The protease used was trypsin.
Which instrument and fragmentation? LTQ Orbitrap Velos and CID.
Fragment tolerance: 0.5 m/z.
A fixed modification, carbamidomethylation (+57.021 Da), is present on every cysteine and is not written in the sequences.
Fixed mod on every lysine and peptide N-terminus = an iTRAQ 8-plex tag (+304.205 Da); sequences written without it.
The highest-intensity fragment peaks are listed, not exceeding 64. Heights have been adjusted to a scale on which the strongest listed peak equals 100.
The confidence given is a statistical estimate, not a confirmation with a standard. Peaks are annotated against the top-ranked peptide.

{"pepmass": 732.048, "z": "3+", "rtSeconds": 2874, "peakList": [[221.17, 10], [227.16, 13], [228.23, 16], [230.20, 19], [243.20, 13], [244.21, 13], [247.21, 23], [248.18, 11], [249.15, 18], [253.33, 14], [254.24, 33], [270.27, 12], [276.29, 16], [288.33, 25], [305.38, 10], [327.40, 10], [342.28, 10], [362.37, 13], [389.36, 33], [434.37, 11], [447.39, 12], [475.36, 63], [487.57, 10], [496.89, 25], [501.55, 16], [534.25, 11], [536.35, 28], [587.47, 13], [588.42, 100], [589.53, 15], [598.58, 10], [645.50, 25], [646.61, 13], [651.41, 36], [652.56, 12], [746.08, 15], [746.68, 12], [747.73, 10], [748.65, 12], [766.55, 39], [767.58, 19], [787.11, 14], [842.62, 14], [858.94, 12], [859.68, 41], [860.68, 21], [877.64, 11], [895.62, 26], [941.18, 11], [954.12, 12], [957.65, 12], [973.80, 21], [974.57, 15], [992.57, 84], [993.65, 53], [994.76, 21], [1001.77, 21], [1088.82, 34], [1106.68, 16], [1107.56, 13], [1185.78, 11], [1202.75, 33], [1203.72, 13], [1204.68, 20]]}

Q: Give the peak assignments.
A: {"270.27": "y2-H2O", "288.33": "y2", "362.37": "b1", "389.36": "y3", "447.39": "a2", "475.36": "b2", "496.89": "y8 2+", "536.35": "y4", "588.42": "b3", "589.53": "b3 13C", "645.50": "b4", "646.61": "b4 13C", "651.41": "y5", "652.56": "y5 13C", "746.68": "b5", "766.55": "y6", "767.58": "y6 13C", "859.68": "b6", "895.62": "y7", "954.12": "b15 2+", "973.80": "b7", "992.57": "y8", "993.65": "y8 13C", "1001.77": "b16-H2O 2+", "1088.82": "b8", "1106.68": "y9", "1107.56": "y9 13C", "1202.75": "b9", "1203.72": "b9 13C"}

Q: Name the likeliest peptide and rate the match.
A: {"GLLGTLNDNPEDDFTLR": 0.99}

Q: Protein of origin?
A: Sushi domain containing 2 (Susd2, A0A0G2K0Q8, Rattus norvegicus), residues 596 to 612 (shared; other genes: 1).